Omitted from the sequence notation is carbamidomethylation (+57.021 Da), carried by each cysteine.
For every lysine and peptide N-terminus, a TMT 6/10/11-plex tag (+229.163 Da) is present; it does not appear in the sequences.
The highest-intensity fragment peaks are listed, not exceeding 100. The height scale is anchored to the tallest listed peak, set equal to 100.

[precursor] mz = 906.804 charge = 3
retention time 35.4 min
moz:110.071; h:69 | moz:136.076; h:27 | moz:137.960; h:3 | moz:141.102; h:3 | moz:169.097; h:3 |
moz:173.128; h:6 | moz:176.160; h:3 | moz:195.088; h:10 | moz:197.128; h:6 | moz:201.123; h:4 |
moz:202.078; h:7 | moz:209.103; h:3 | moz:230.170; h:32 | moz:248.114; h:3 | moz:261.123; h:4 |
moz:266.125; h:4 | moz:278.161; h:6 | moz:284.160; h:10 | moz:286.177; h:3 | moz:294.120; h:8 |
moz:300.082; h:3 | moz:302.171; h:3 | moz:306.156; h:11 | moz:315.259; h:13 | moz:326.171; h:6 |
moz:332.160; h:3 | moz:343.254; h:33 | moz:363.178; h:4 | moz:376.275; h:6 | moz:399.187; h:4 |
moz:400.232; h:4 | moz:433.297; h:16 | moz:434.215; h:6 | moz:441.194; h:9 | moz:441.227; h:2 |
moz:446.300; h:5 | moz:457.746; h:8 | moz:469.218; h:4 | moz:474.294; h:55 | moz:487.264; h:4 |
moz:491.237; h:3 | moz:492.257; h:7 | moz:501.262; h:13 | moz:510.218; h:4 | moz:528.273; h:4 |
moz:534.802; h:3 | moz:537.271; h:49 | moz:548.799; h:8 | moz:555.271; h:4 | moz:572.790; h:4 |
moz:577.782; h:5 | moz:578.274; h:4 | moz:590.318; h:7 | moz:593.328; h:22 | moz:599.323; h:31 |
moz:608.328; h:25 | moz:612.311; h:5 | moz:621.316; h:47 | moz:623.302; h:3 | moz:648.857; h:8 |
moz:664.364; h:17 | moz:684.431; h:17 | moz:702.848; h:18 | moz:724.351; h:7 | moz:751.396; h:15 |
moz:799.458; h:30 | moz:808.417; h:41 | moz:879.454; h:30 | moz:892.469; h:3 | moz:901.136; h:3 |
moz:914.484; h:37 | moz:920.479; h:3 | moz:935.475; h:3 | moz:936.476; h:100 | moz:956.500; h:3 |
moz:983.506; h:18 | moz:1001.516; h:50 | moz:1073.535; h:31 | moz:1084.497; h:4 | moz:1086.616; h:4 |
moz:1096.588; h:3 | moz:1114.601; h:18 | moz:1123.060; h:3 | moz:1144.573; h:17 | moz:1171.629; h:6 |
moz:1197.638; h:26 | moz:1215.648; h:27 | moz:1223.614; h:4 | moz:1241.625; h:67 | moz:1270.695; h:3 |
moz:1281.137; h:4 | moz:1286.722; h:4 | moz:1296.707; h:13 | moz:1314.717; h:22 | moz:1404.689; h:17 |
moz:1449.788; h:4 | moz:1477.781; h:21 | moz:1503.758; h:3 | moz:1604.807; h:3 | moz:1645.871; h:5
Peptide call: IMPLDDSITVYPAHGAGSACGK, 99%
Formula: C113[13C]8H194N28[15N]2O36S2 | Intensity explained: 84% | Bonds covered: 20 of 21 | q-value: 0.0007
Marked peaks:
110.071 → imm(H)
136.076 → imm(Y)
141.102 → int. PA-CO
169.097 → int. PA
173.128 → int. SI-CO
195.088 → int. HG
201.123 → int. SI
209.103 → int. AH
230.170 → cleaved tag
261.123 → int. YP
266.125 → int. AHG
284.160 → int. SIT-H2O
302.171 → int. SIT
306.156 → int. PAH
315.259 → a1
326.171 → int. PLD
332.160 → int. YPA
343.254 → b1
363.178 → int. PAHG
376.275 → y1
433.297 → y2
434.215 → int. PAHGA
441.194 → int. PLDD
446.300 → a2
469.218 → int. YPAH
474.294 → b2
491.237 → int. PAHGAG
537.271 → y9 2+
572.790 → y10 2+
593.328 → y3
612.311 → y11-H2O 2+
621.316 → y11 2+
664.364 → y4
684.431 → b4
702.848 → y12 2+
751.396 → y5
799.458 → b5
808.417 → y6
879.454 → y7
901.136 → p-NH3 3+
914.484 → b6
920.479 → b15 2+
936.476 → y8
983.506 → b7-H2O
1001.516 → b7
1073.535 → y9
1096.588 → b8-H2O
1114.601 → b8
1123.060 → y20 2+
1144.573 → y10
1197.638 → b9-H2O
1215.648 → b9
1223.614 → y11-H2O
1241.625 → y11
1286.722 → a10
1296.707 → b10-H2O
1314.717 → b10
1404.689 → y12
1449.788 → a11
1477.781 → b11
1503.758 → y13
1604.807 → y14
1645.871 → b13

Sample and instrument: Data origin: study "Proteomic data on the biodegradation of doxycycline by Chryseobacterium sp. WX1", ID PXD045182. Organism: Chryseobacterium sp. P567. Protein cleavage by trypsin. Fragmentation: HCD; instrument: Orbitrap Exploris 480.